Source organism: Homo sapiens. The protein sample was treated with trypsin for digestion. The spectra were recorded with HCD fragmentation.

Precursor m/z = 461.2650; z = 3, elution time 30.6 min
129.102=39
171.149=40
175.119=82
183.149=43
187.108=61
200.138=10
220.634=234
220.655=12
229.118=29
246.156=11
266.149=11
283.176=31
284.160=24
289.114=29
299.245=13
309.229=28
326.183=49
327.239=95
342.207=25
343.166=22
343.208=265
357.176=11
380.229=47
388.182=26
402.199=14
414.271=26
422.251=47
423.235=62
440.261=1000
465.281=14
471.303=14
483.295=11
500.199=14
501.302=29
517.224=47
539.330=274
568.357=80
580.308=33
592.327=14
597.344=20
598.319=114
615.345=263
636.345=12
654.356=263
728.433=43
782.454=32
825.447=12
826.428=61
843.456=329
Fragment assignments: {"440.261": "y4", "843.456": "b8", "539.330": "y5", "343.208": "y3", "654.356": "y6", "615.345": "b6", "220.634": "y4 2+", "598.319": "b6-NH3", "327.239": "b3", "175.119": "y1", "423.235": "y4-NH3", "826.428": "b8-NH3", "187.108": "internal VS", "326.183": "y3-NH3", "422.251": "y4-H2O", "728.433": "b7", "501.302": "b5", "289.114": "internal SSN", "229.118": "internal ID", "309.229": "b3-H2O", "388.182": "internal VSSN", "414.271": "b4", "402.199": "internal SSNI", "299.245": "a3", "825.447": "b8-H2O", "636.345": "y6-H2O", "246.156": "y2", "483.295": "b5-H2O", "266.149": "internal PPA"}
Peptide: KVVSSNIDVPPAR
Probability: 99%
PTMs: none | Chemical formula: C60H104N18O19 | From protein: Zinc finger protein 704 (ZNF704, Q6ZNC4) | Location: 62-74 | Observed mass: 1380.773 Da | Residues the ladder does not order: K1-V3